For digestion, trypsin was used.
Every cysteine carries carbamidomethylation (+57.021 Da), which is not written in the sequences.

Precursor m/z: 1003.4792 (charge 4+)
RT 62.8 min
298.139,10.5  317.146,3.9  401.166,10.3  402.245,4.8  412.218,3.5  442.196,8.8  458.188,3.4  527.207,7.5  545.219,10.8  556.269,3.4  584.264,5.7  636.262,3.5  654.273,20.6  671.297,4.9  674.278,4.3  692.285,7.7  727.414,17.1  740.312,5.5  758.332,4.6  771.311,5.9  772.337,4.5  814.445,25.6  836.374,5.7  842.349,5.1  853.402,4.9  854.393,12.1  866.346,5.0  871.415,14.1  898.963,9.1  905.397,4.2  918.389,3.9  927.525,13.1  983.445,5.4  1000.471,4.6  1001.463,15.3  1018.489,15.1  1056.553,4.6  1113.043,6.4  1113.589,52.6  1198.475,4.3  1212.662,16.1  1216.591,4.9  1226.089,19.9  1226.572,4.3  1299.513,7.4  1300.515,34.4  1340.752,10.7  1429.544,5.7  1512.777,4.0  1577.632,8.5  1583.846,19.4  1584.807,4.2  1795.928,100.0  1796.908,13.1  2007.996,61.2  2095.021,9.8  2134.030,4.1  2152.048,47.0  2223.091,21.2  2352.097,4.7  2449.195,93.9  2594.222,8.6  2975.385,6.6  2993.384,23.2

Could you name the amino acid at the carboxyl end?
R = arginine.

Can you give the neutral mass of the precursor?
4009.888 Da; that is (m/z − 1.00728) times 4.

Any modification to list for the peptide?
Yes, record deamidation on N27.

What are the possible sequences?
IEANQDTVFPTSDGSPEAGSPDPDAGN(deam)KVGEISPVEQVR [95%]

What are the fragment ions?
int PEA 298.14 | int PTSD 401.17 | y3 402.25 | int PEAGS 442.20 | int PTSDG 458.19 | int PTSDGS 545.22 | b5 556.27 | int PDAGN(deam)K 584.26 | b6-NH3 654.27 | b6 671.30 | y6 727.41 | b7 772.34 | y7 814.45 | b8-H2O 853.40 | b8-NH3 854.39 | b8 871.42 | y8 927.53 | b9-H2O 1000.47 | b9-NH3 1001.46 | b9 1018.49 | y9 1056.55 | y10 1113.59 | y11 1212.66 | b11 1216.59 | y12 1340.75 | y14 1512.78 | y15 1583.85 | y17 1795.93 | y19 2008.00 | y20 2095.02 | y21-H2O 2134.03 | y21 2152.05 | y22 2223.09 | y23 2352.10 | y24 2449.20 | y30-H2O 2975.39 | y30 2993.38

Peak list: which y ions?
y3, y6, y7, y8, y9, y10, y11, y12, y14, y15, y17, y19, y20, y21, y22, y23, y24 and y30.

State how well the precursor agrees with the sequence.
We calculate m/z 1003.4739, so the error is +5.3 ppm.